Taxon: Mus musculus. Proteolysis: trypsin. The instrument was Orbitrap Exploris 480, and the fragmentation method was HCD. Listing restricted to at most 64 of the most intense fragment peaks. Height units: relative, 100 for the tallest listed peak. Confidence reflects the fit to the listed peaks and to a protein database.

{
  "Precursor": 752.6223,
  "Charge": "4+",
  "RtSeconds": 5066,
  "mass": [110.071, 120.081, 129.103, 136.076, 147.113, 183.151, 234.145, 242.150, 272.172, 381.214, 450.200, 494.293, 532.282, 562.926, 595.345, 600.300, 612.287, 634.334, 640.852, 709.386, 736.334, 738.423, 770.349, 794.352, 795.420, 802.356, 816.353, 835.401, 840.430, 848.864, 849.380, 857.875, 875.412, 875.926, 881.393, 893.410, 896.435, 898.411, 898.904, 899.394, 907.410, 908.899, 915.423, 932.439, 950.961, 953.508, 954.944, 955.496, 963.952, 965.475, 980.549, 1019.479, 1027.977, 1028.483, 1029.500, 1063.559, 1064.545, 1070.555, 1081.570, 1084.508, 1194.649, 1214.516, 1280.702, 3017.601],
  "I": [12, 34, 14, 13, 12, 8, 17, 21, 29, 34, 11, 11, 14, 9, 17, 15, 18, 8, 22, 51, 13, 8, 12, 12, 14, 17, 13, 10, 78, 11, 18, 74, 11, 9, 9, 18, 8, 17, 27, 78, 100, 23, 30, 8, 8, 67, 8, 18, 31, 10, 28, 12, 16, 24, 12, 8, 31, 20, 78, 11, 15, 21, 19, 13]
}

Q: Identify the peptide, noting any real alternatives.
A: LM(ox)DHVGTEPSMKEDQVIQLMNTIFSK
Confidence: near certain, 99%

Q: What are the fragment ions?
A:
  110.071 H immonium
  120.081 F immonium
  129.103 y1-H2O
  147.113 y1
  234.145 y2
  242.150 int. IQ
  381.214 y3
  450.200 b8++
  494.293 y4
  532.282 y9-H2O++
  595.345 y5
  612.287 b5
  709.386 y6
  736.334 b13++
  770.349 b7
  840.430 y7
  848.864 b15-H2O++
  857.875 b15++
  881.393 b8-H2O
  898.411 b16-H2O++
  898.904 b16-NH3++
  899.394 b8
  907.410 b16++
  953.508 y8
  954.944 b17-H2O++
  963.952 b17++
  965.475 y25+++
  1019.479 b18-NH3++
  1027.977 b18++
  1028.483 b18++ M+1
  1063.559 y9-H2O
  1064.545 y9-NH3
  1081.570 y9
  1084.508 b19++
  1194.649 y10
  1214.516 b11

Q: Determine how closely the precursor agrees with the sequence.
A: The m/z calculates to 752.6198, so the error is +3.3 ppm.